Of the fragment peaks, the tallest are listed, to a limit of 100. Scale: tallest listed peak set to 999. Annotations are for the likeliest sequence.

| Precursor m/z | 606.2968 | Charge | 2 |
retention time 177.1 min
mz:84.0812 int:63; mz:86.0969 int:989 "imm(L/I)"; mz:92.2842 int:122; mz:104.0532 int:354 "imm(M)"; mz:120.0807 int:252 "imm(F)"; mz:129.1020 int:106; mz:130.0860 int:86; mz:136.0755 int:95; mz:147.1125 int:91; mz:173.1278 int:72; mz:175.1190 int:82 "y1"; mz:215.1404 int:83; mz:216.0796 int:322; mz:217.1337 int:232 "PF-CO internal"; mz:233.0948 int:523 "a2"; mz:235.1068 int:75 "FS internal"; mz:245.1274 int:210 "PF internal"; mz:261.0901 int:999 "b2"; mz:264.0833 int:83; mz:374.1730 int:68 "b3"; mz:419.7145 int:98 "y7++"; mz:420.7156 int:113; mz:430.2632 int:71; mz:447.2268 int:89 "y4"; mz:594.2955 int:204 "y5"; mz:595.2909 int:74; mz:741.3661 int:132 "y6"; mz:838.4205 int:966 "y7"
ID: MELPFFSNAR
Match probability: 99%
Modifications: none
Error: -1.2 ppm
Share of listed intensity explained: 79%
Bond coverage: 6 of 9
Source protein: AAA+ ATPase domain-containing protein (THAPSDRAFT_270323, B8C163)
Protein positions: 340-349
Precursor neutral mass: 1210.579 Da

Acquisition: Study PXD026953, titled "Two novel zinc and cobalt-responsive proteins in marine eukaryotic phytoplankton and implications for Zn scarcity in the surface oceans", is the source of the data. Sample conditions: organism: Thalassiosira pseudonana; strain: CCMP1335; material: whole cells; treatment: zinc added (no cobalt); time: log phase; medium: EDTA-buffered trace metal seawater medium. Proteins were cut into peptides with trypsin. Analysis was carried out on Q Exactive.